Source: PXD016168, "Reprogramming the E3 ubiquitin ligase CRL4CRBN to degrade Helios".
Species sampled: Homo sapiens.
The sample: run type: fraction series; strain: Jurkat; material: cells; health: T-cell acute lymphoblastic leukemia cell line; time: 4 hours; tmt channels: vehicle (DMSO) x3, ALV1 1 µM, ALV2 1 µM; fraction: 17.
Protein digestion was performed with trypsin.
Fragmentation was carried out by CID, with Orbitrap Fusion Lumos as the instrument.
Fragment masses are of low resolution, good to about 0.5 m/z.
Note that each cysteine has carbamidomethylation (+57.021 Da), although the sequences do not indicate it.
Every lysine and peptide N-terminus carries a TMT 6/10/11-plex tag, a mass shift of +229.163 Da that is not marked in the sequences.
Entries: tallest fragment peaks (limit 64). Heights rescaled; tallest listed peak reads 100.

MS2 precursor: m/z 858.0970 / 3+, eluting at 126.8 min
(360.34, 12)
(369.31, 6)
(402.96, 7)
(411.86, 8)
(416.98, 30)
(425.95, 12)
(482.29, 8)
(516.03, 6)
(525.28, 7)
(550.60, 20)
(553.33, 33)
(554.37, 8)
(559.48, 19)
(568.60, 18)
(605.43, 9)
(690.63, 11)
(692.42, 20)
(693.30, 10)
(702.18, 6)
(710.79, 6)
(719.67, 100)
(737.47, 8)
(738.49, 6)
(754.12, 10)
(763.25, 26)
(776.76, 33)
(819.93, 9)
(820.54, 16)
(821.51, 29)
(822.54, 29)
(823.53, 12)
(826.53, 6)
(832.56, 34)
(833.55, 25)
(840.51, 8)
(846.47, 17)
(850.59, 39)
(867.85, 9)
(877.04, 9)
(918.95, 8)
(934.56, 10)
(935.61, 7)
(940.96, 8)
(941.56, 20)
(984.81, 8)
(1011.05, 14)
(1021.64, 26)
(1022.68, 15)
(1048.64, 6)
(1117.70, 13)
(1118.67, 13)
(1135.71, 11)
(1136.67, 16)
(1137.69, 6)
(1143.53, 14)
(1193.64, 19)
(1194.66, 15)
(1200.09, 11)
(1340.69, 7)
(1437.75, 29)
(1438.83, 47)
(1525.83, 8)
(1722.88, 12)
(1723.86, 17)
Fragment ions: 605.43 is y5, 692.42 is y6, 821.51 is y7, 934.56 is y8, 1021.64 is y9, 1136.67 is y10, 1193.64 is y11, 1340.69 is y12, 1437.75 is y13, 719.67 is y13^2, 763.25 is y14^2, 1722.88 is y16, 918.95 is y17^2, 482.29 is b2, 553.33 is b3, 737.47 is b5, 369.31 is b5^2, 850.59 is b6, 425.95 is b6^2, 1048.64 is b8, 1135.71 is b9, 568.60 is b9^2, 690.63 is b11^2, 776.76 is b13^2, 819.93 is b14^2, 940.96 is b16^2, 984.81 is b17^2, 1143.53 is b20^2, 754.12 is y14-H2O^2, 832.56 is b6-H2O, 1117.70 is b9-H2O, 525.28 is a3, 554.37 is b3 M+1, 693.30 is y6 M+1, 935.61 is y8 M+1, 1022.68 is y9 M+1, 1137.69 is y10 M+1, 1194.66 is y11 M+1
Possible sequences:
#1 DHAPSIPTSPFGDSLESSTELR: 0.99
Elemental formula: C108[13C]4H175N28[15N]O40; Precursor mass error: +1.4 ppm; Share of listed intensity explained: 63%; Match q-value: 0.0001; Source protein: Microtubule cross-linking factor 1 (MTCL1, Q9Y4B5); Residues: 614-635; Protein's organism: Homo sapiens; Observed mass: 2571.269 Da; Residues the ladder does not order: D1-H2, P4-S5, P7-T8, S18-E20, L21-R22